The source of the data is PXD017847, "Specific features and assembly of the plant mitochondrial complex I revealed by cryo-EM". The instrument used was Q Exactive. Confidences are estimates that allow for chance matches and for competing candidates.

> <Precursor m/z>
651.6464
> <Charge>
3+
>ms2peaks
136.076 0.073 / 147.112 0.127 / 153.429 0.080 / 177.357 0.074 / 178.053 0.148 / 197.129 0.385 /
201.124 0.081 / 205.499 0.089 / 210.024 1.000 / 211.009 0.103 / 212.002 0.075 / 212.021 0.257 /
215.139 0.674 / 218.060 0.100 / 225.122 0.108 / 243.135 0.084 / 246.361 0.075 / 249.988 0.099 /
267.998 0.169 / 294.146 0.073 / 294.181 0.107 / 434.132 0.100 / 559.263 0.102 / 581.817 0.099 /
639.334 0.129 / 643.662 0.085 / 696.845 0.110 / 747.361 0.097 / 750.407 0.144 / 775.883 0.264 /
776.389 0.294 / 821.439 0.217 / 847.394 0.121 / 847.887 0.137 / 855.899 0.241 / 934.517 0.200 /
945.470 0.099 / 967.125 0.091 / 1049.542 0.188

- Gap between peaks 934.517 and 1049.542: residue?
  Delta = 115.025; match: aspartate (D) (residue mass 115.027).

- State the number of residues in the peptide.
  Peptide length = 16 residues.

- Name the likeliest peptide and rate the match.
  EIC[Carbamidomethyl]GTDDIDIAYRHFK
Assignment confidence: 99%

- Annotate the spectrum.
  147.112 y(1), 294.181 y(2), 750.407 y(5), 821.439 y(6), 934.517 y(7), 1049.542 y(8), 581.817 y(9)++, 639.334 y(10)++, 696.845 y(11)++, 747.361 y(12)++, 775.883 y(13)++, 855.899 y(14)++, 243.135 b(2), 847.394 y(14)-NH3++, 225.122 b(2)-H2O, 215.139 a(2), 218.060 internal C[Carbamidomethyl]G, 434.132 internal C[Carbamidomethyl]GTD, 136.076 Y immonium, 776.389 y(13)++ 13C, 847.887 y(14)-NH3++ 13C

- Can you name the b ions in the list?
  b2.

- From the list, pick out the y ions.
  y1, y2, y5, y6, y7, y8, y9, y10, y11, y12, y13 and y14.